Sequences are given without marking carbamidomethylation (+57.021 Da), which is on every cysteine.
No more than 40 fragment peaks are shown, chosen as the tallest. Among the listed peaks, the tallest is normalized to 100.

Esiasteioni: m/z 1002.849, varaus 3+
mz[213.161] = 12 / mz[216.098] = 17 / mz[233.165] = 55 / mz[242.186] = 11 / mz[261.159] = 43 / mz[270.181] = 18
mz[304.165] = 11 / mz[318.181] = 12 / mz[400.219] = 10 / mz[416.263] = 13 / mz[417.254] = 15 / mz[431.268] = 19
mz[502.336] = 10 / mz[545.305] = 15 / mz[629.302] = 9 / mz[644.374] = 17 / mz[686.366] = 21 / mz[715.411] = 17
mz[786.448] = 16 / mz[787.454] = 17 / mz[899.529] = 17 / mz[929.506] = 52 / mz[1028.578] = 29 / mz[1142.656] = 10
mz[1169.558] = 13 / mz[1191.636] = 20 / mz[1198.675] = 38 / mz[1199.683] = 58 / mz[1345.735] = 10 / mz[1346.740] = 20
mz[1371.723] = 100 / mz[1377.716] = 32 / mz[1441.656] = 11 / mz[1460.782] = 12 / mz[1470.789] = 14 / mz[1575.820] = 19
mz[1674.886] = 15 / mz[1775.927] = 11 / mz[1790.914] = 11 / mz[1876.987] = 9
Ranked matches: unknown
Neutral mass: 3005.525 Da

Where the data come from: The analysed material came from Homo sapiens. Sample details: strain: VM-CUB-1; material: cultured cells; genotype: empty vector control; health: urothelial carcinoma; medium: DMEM GlutaMAX with 10% fetal calf serum. The peptides result from digestion with trypsin. MS2 spectra: HCD, acquired on Q Exactive.